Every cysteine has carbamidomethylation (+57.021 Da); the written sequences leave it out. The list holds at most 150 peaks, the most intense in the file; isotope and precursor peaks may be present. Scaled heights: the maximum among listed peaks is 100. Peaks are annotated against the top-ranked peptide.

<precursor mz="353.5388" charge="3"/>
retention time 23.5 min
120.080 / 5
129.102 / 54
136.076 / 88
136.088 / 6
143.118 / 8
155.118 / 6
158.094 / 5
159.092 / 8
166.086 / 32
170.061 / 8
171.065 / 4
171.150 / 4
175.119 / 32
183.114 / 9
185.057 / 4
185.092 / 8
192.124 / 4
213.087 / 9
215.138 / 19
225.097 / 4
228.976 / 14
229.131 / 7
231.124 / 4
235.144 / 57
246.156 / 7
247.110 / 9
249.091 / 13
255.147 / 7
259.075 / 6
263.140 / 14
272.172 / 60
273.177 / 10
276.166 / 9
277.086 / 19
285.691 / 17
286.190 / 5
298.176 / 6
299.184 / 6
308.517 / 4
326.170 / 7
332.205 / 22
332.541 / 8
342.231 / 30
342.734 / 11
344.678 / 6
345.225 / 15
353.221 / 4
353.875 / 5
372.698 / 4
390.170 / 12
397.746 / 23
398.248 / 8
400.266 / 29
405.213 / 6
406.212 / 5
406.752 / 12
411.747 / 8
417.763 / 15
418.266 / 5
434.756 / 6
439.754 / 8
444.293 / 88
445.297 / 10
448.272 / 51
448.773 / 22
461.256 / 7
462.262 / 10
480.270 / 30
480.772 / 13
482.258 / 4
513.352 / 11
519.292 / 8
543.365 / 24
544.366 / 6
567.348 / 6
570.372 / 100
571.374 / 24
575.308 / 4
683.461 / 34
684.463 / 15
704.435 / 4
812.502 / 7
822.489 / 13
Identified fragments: 158.094 is y1-NH3; 175.119 is y1; 183.114 is b2-CH4SO; 192.124 is y3-NH3²⁺; 247.110 is b2; 255.147 is y2-NH3; 272.172 is y2; 273.177 is y2 M+1; 285.691 is y5²⁺; 286.190 is y5²⁺ M+1; 332.205 is prec-CH4SO³⁺; 332.541 is prec-CH4SO³⁺ M+1; 342.231 is y6²⁺; 342.734 is y6²⁺ M+1; 390.170 is int M(ox)EI; 397.746 is y7-H2O²⁺; 398.248 is y7-H2O²⁺ M+1; 400.266 is y3; 406.752 is y7²⁺; 448.272 is y8-CH4SO²⁺; 448.773 is y8-CH4SO²⁺ M+1; 480.270 is y8²⁺; 480.772 is y8²⁺ M+1; 482.258 is b5-CH4SO; 513.352 is y4; 570.372 is y5; 571.374 is y5 M+1; 683.461 is y6; 684.463 is y6 M+1; 812.502 is y7
Top hit: VM(ox)EIGLKPR - 0.99
Chemical formula: C46H83N13O13S; Error: -0.8 ppm; Precursor neutral mass: 1057.595 Da

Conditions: Conditions of this sample: organism: Metallosphaera javensis; material: whole cells; treatment: none (host monoculture). The protein sample was treated with trypsin for digestion. For these measurements the instrument was Orbitrap Exploris 480 and fragmentation was done by HCD.